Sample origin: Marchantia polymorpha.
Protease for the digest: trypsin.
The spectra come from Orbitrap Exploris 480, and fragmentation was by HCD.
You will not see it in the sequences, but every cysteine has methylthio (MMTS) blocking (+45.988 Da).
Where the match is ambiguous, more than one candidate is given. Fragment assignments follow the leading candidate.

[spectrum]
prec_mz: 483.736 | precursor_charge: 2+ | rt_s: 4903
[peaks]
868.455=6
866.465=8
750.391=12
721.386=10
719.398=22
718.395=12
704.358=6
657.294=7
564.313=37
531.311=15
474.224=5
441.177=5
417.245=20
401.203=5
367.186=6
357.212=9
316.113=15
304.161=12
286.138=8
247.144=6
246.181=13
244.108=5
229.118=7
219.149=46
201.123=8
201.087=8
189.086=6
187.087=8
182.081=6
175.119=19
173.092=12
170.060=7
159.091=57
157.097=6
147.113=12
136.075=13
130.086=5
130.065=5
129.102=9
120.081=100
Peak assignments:
immonium F: 120.081
immonium W: 159.091
y1: 175.119
a2: 189.086
y2: 304.161
y5-NH3^2+: 367.186
y3: 417.245
y4: 564.313
y5: 750.391
Possible peptides:
* ESWFLER: high
Mods: none | Chemical formula: C45H63N11O13 | Intensity explained: 47% | Bonds covered: 5 of 6 | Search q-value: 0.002 | From protein: phenylalanine--tRNA ligase (AXG93_4225s1420, A0A176WRT3) | Position in protein: 129-135 | Organism: Marchantia polymorpha | Observed mass: 965.457 Da